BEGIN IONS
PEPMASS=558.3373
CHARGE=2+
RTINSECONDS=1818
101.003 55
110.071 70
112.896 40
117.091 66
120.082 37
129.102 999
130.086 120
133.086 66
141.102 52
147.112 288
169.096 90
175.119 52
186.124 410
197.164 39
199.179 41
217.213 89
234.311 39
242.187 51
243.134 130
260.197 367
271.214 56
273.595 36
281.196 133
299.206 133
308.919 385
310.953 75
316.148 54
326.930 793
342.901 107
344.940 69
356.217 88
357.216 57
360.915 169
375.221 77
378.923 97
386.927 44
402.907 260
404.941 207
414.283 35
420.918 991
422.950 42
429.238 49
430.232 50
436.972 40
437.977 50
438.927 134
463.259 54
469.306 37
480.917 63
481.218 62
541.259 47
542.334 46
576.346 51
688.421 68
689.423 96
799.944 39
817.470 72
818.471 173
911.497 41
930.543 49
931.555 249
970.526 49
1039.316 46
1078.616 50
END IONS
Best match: GKLEILSDLK
Confidence: secure, 99%
Modifications: none
Formula: C50H90N12O16
Calculated mass: 1114.6598 Da
Share of listed intensity explained: 36%
Protein match: Large ribosomal subunit protein uL10-like insertion domain-containing protein (H312_01363, A0A059F278)
Stretches of unproven order: G1-K2, I5-S7
Fragment ions: y1-H2O = 129.102, b2 = 186.124, y2 = 260.197, y1 = 147.112, b3-H2O = 281.196, b3 = 299.206, y1-NH3 = 130.086, b2-NH3 = 169.096, internal LEI = 356.217, y3 = 375.221, y7 = 817.470, y6 = 688.421, y3-H2O = 357.216, a3 = 271.214, internal LSD = 316.148, y2-H2O = 242.187, y8 = 930.543

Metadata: The analysed material came from Anncaliia algerae. Conditions of this sample: material: purified polar tubes from germinated spores; extract: 2.5% SDS extract. Enzyme: trypsin. The measurements used Q Exactive HF as the mass spectrometer and HCD for fragmentation.